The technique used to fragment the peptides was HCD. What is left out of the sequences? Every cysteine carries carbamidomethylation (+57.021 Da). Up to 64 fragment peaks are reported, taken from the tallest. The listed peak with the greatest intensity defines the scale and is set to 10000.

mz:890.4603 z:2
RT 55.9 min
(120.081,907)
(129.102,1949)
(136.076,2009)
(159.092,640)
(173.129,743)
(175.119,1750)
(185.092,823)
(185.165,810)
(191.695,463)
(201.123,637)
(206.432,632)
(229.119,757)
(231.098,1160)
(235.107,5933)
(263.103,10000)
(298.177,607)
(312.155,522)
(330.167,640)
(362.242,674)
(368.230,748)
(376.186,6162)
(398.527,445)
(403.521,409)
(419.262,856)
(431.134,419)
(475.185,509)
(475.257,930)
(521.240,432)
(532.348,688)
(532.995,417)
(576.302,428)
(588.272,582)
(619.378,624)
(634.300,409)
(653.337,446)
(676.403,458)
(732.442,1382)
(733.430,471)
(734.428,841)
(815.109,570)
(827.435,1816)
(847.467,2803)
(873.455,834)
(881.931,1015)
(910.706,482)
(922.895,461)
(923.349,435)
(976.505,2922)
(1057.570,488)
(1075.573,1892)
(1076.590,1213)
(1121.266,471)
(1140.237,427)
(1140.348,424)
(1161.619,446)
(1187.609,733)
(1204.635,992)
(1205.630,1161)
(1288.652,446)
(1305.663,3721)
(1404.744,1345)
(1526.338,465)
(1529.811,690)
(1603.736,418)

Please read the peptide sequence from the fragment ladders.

The precursor m/z of 890.4603 at charge 2+ translates to a neutral mass of 1778.906 Da.

y series, read from the C-terminus, starting from water plus a proton (19.018):
y? 362.242: +343.224 = a gap that this step does not resolve
y? 419.262: +57.020 = G
y? 532.348: +113.086 = L/I
y? 619.378: +87.030 = S
y? 676.403: +57.025 = G
y? 733.430: +57.027 = G
y? 847.467: +114.037 = N
y? 976.505: +129.038 = E
y? 1075.573: +99.068 = V
y? 1204.635: +129.062 = E
y? 1305.663: +101.028 = T
y? 1404.744: +99.081 = V
Interval from the last y ion to the full peptide (MH+): 375.17 = a gap that this step does not resolve

b series, read from the N-terminus, beginning at a proton (1.007):
b2 263.103: +262.096 = tentatively D + F, or M + M, order unknown
b3 376.186: +113.083 = L/I
b4 475.257: +99.071 = V
b5 576.302: +101.045 = T

Sequence with mass gaps: [262.096 Da]LVTEVENGGSLG[343.224 Da]. Mass does not tell L from I, so L stands for either.

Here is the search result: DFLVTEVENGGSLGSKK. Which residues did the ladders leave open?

262.096: DF, 262.095 by calculation
343.224: SKK, 343.222 by calculation
Whole peptide: calculated 1778.905 Da, measured 1778.906.

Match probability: 0.99
Explained peaks: 120.08 is Imm-F, 129.10 is y1-H2O, 173.13 is int VT-CO, 201.12 is int VT, 229.12 is int EV, 231.10 is int TE, 235.11 is a2, 263.10 is b2, 312.16 is int VTE-H2O, 330.17 is int VTE, 362.24 is y3, 376.19 is b3, 419.26 is y4, 475.26 is b4, 532.35 is y5, 576.30 is b5, 619.38 is y6, 653.34 is y13²⁺, 676.40 is y7, 733.43 is y8, 847.47 is y9, 976.51 is y10, 1057.57 is y11-H2O, 1075.57 is y11, 1187.61 is y12-NH3, 1204.64 is y12, 1205.63 is y12 13C, 1288.65 is y13-NH3, 1305.66 is y13, 1404.74 is y14